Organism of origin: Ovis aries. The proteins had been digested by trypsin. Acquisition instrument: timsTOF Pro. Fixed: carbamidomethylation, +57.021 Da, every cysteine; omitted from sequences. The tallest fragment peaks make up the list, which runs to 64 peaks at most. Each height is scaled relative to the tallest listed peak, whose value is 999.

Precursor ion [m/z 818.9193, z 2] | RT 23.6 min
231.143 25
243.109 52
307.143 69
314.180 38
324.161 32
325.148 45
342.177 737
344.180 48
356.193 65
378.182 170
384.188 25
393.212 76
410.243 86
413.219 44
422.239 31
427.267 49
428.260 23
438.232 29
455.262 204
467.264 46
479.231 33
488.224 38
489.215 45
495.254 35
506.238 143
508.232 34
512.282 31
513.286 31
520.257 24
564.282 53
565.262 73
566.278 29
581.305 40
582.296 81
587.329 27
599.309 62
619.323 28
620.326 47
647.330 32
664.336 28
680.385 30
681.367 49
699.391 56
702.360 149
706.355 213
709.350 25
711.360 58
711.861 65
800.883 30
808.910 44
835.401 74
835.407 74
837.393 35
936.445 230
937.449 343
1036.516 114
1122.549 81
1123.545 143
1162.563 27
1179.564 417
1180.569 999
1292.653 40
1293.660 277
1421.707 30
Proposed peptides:
1. GPIAEGGAAGRWGPGQR [0.40]
2. none of these [0.60]
Measured neutral mass: 1635.824 Da
Explained peaks: b(7) = 582.296 | b(12) = 1123.545 | b(13) +G = 1180.569 | b(7)-H2O = 564.282 | b(9)-H2O = 706.355 | b(13)-H2O = 1162.563
Probably co-isolated: VNQIGSVTESLQACK (2+, m/z 817.42): y(2) = 307.143 | b(3) = 342.177 | y(3) = 378.182 | b(4) = 455.262 | y(4) = 506.238 | b(5) = 512.282 | y(5) = 619.323 | y(7) = 835.401 | y(8) = 936.445 | y(10) = 1122.549 | y(11) = 1179.564 | y(12) = 1292.653